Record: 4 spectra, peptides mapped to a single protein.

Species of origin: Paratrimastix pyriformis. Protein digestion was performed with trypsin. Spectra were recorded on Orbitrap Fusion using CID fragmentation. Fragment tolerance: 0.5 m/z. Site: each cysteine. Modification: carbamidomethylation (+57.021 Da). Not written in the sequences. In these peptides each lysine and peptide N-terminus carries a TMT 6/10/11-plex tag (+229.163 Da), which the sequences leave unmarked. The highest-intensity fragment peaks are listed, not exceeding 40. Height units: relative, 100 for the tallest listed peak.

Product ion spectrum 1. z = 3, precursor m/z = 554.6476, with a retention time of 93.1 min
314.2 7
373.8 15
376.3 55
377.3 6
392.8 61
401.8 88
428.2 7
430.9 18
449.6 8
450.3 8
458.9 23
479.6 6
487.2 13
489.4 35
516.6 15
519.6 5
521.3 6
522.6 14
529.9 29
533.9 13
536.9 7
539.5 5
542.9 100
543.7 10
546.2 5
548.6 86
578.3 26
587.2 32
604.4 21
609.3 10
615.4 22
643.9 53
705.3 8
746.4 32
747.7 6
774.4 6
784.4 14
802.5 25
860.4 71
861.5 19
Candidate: SVAAGMNPTDLK
Estimated probability: 99%
Alternative assignments: nothing close
Peak labels:
376.3 → y(1)
489.4 → y(2)
604.4 → y(3)
705.3 → y(4)
802.5 → y(5)
401.8 → y(5)^2+
458.9 → y(6)^2+
487.2 → b(3)
615.4 → b(5)
746.4 → b(6)
373.8 → b(6)^2+
860.4 → b(7)
430.9 → b(7)^2+
479.6 → b(8)^2+
529.9 → b(9)^2+
587.2 → b(10)^2+
643.9 → b(11)^2+
784.4 → y(5)-18
578.3 → b(10)-18^2+
450.3 → y(6)-17^2+ or y(6)-18^2+
548.6 → precursor-18^3+
377.3 → y(1) M+1
861.5 → b(7) M+1

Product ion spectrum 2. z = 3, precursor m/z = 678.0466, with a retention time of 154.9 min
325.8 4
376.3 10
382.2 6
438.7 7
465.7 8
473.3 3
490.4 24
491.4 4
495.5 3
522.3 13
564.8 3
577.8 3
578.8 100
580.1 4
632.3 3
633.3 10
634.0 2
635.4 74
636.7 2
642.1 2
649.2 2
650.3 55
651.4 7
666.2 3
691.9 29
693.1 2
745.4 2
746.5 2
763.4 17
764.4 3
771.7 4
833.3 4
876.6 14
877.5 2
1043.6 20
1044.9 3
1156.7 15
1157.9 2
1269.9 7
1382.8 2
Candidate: MELDDPLILLCNK
Estimated probability: 99%
Alternative assignments: nothing close
Peak labels:
376.3 → y(1)
650.3 → y(3)
325.8 → y(3)^2+
763.4 → y(4)
382.2 → y(4)^2+
876.6 → y(5)
495.5 → y(6)^2+
833.3 → b(5)
465.7 → b(6)^2+
1043.6 → b(7)
522.3 → b(7)^2+
1156.7 → b(8)
578.8 → b(8)^2+
1269.9 → b(9)
635.4 → b(9)^2+
1382.8 → b(10)
691.9 → b(10)^2+
633.3 → y(3)-17
745.4 → y(4)-18
746.5 → y(4)-17
490.4 → y(2) or b(2)
651.4 → y(3) M+1
764.4 → y(4) M+1
877.5 → y(5) M+1
1157.9 → b(8) M+1

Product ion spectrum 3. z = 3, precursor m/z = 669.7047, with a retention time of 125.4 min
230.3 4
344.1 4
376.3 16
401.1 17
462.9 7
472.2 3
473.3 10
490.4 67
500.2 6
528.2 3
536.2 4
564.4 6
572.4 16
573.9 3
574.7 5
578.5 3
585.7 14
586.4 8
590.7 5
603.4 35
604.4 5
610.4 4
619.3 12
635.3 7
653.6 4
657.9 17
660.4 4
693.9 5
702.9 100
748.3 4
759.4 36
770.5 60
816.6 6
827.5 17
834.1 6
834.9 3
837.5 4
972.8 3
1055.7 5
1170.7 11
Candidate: VQDVVGPMDYALNK
Estimated probability: 99%
Alternative assignments: nothing close
Peak labels:
376.3 → y(1)
490.4 → y(2)
603.4 → y(3)
837.5 → y(5)
619.3 → y(9)^2+
572.4 → b(3)
770.5 → b(5)
827.5 → b(6)
462.9 → b(7)^2+
1055.7 → b(8)
1170.7 → b(9)
585.7 → b(9)^2+
702.9 → b(11)^2+
759.4 → b(12)^2+
816.6 → b(13)^2+
473.3 → y(2)-17
610.4 → y(9)-18^2+
693.9 → b(11)-18^2+
604.4 → y(3) M+1

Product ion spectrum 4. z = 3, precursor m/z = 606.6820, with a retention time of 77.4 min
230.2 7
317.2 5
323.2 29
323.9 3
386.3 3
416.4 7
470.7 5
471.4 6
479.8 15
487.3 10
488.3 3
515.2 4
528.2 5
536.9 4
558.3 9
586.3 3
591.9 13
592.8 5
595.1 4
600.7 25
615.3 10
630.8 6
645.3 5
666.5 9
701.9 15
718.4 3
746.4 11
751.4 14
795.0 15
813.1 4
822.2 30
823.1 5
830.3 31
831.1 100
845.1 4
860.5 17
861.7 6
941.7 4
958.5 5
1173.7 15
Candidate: SVAAGMNPTDLKR
Estimated probability: 99%
Alternative assignments: nothing close
Peak labels:
645.3 → y(3)
323.2 → y(3)^2+
958.5 → y(6)
536.9 → y(7)^2+
630.8 → y(9)^2+
666.5 → y(10)^2+
701.9 → y(11)^2+
751.4 → y(12)^2+
317.2 → b(1)
416.4 → b(2)
487.3 → b(3)
558.3 → b(4)
615.3 → b(5)
746.4 → b(6)
860.5 → b(7)
1173.7 → b(10)
822.2 → b(12)^2+
941.7 → y(6)-17
600.7 → precursor-18^3+
488.3 → b(3) M+1

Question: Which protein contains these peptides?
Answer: Chaperonin 60 (PAPYR_10635, B0F464).

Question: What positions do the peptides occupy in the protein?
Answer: SVAAGMNPTDLK (121-132), SVAAGMNPTDLKR (121-133), MELDDPLILLCNK (228-240), VQDVVGPMDYALNK (245-258).

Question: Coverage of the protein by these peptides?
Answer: The peptides cover 40 of the 561 residues, i.e. 7%.